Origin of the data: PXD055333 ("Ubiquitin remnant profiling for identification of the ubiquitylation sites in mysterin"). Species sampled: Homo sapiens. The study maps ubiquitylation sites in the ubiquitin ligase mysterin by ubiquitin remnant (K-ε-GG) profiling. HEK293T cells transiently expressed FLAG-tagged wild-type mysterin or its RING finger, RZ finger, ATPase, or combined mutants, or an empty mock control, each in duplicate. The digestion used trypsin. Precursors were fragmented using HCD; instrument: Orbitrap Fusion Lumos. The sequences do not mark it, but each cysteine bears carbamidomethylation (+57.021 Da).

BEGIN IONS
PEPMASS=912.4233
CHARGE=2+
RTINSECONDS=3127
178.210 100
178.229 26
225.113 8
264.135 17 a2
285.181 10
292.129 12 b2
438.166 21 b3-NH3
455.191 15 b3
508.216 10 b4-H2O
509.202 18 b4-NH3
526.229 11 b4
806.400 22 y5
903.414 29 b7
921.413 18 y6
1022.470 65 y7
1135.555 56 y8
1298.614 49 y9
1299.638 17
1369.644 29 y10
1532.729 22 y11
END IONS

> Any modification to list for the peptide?
Yes. To report: a diglycine remnant of ubiquitin on K12.

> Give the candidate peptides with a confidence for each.
1) QYYAYLTDTQCK[+114.0429]R (prob. 99%)

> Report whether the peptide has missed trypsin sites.
No site was missed.

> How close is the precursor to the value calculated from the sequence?
The theoretical value, m/z 912.4227, yields a relative error of +0.7 ppm.